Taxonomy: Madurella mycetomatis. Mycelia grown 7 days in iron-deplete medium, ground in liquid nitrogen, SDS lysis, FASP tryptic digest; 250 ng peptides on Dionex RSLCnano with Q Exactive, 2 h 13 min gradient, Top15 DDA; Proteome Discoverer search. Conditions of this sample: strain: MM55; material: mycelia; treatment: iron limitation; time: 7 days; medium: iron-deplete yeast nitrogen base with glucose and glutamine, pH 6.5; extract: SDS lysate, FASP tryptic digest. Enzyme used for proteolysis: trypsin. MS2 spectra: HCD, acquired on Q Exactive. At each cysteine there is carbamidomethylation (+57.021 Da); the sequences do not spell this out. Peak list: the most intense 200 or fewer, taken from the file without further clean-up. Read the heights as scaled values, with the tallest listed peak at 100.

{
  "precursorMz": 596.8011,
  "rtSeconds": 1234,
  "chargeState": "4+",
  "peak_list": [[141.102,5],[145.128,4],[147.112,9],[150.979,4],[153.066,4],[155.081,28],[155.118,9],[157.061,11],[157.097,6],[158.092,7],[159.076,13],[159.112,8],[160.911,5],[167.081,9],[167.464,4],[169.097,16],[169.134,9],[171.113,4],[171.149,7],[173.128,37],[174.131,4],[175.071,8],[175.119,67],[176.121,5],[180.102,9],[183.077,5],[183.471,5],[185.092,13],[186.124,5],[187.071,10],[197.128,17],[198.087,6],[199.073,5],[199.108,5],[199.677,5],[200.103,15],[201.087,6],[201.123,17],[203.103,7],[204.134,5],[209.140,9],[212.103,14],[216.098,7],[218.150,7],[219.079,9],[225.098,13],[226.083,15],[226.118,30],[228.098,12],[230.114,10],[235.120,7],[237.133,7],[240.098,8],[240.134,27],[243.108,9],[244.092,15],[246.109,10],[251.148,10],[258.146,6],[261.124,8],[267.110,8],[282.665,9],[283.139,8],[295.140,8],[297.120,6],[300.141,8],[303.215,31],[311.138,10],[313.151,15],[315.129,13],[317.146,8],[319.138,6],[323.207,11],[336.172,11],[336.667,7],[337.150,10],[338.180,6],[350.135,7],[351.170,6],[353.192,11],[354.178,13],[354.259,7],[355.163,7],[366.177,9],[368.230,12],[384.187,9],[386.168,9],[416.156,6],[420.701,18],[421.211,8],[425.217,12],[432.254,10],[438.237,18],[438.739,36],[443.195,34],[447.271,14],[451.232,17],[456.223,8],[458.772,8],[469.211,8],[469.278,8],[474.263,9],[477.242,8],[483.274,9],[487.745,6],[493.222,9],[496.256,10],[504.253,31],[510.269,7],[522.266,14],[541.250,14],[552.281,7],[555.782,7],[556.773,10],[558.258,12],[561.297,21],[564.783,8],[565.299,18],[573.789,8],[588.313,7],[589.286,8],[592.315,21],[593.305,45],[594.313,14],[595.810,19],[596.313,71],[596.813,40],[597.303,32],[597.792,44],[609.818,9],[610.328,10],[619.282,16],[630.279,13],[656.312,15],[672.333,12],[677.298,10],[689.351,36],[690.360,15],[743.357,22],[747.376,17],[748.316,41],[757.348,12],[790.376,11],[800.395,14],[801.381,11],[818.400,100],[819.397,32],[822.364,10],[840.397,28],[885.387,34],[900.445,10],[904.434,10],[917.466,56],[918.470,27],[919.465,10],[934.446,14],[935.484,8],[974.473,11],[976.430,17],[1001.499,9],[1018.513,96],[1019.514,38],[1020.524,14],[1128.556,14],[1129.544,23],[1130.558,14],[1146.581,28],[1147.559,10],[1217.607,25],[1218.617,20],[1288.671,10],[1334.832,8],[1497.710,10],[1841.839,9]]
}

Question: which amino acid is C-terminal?
Residue: arginine (R).

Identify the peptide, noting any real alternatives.
QNKPAAPGASSSAAQTVEQEEKR, probability 99%

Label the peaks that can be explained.
| m/z | ion |
|---|---|
| 175.119 | y1 |
| 303.215 | y2 |
| 432.254 | y3 |
| 561.297 | y4 |
| 689.351 | y5 |
| 818.400 | y6 |
| 917.466 | y7 |
| 1018.513 | y8 |
| 1146.581 | y9 |
| 573.789 | y9²⁺ |
| 1217.607 | y10 |
| 504.253 | y20⁴⁺ |
| 1128.556 | y22²⁺ |
| 243.108 | b2 |
| 610.328 | b6 |
| 158.092 | y1-NH3 |
| 672.333 | y5-NH3 |
| 336.172 | y5-H2O²⁺ |
| 336.667 | y5-NH3²⁺ |
| 800.395 | y6-H2O |
| 801.381 | y6-NH3 |
| 900.445 | y7-NH3 |
| 1001.499 | y8-NH3 |
| 1129.544 | y9-NH3 |
| 564.783 | y9-H2O²⁺ |
| 225.098 | b2-H2O |
| 226.083 | b2-NH3 |
| 353.192 | b3-H2O |
| 354.178 | b3-NH3 |
| 451.232 | b4-NH3 |
| 226.118 | b4-NH3²⁺ |
| 522.266 | b5-NH3 |
| 592.315 | b6-H2O |
| 593.305 | b6-NH3 |
| 747.376 | b8-NH3 |
| 496.256 | b11-H2O²⁺ |
| 141.102 | int. PA-CO |
| 155.081 | int. PG |
| 157.061 | int. SS-H2O |
| 159.076 | int. AS |
| 169.097 | int. PA |
| 173.128 | int. TV-CO |
| 175.071 | int. SS |
| 198.087 | int. GAS-H2O |
| 200.103 | int. AQ |
| 201.123 | int. TV |
| 212.103 | int. QT-H2O |
| 216.098 | int. GAS |
| 228.098 | int. ASS-H2O |
| 230.114 | int. QT |
| 240.134 | int. PAA |
| 246.109 | int. ASS |
| 258.146 | int. EK |
| 313.151 | int. PGAS |
| 317.146 | int. SSAA |
| 368.230 | int. KPAA |
| 174.131 | int. TV-CO isotope |
| 176.121 | y1 isotope |
| 594.313 | b6-NH3 isotope |
| 690.360 | y5 isotope |
| 819.397 | y6 isotope |
| 918.470 | y7 isotope |
| 919.465 | y7 2nd isotope |
| 1019.514 | y8 isotope |
| 1020.524 | y8 2nd isotope |
| 1218.617 | y10 isotope |